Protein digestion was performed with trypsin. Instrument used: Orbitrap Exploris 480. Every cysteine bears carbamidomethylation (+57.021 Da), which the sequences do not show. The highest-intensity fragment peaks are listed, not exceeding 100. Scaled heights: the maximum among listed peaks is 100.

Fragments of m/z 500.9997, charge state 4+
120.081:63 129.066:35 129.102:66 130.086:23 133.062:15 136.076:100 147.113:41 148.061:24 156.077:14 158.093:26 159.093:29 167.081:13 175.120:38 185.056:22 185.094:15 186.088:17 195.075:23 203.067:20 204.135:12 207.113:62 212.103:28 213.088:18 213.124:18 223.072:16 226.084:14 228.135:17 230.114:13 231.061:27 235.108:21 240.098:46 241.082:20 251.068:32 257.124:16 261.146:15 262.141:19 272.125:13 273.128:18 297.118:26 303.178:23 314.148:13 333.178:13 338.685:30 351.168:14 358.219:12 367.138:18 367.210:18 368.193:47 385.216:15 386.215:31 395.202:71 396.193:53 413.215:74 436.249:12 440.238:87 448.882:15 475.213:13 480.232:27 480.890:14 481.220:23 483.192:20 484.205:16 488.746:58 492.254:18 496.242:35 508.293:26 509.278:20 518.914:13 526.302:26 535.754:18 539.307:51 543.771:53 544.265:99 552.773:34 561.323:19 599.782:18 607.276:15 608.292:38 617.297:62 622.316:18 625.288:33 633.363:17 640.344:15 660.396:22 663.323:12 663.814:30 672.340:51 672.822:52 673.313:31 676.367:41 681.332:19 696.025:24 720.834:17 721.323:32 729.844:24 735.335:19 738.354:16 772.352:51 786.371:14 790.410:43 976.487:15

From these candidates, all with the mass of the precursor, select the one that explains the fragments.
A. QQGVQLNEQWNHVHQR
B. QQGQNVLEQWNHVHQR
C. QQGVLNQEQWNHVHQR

Choose C, QQGVLNQEQWNHVHQR. Matches (b and y ions) = 14 for A, 13 for B and 18 for C.

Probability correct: 99%
What each peak is: 544.27 = y8-NH3²⁺ | 440.24 = y3 | 413.22 = b4 | 395.20 = b4-H2O | 617.30 = y9²⁺ | 488.75 = y7²⁺ | 396.19 = b4-NH3 | 672.82 = y10-NH3²⁺ | 539.31 = y4 | 240.10 = b2-NH3 | 790.41 = y6 | 676.37 = y5 | 608.29 = y9-H2O²⁺ | 175.12 = y1 | 552.77 = y8²⁺ | 338.69 = y5²⁺ | 159.09 = imm(W) | 480.23 = y7-NH3²⁺ | 526.30 = b5 | 508.29 = b5-H2O | 297.12 = b3-NH3 | 158.09 = y1-NH3 | 729.84 = y11-NH3²⁺ | 303.18 = y2 | 509.28 = b5-NH3 | 681.33 = y10²⁺ | 186.09 = int QG | 228.14 = int LN | 257.12 = b2 | 738.35 = y11²⁺ | 640.34 = b6 | 976.49 = y7 | 786.37 = y12-NH3²⁺ | 314.15 = b3
Another precursor seems to contribute: DDFEYADK (2+), giving 147.11 = y1 | 231.06 = b2 | 262.14 = y2 | 333.18 = y3 | 496.24 = y4 | 625.29 = y5 | 772.35 = y6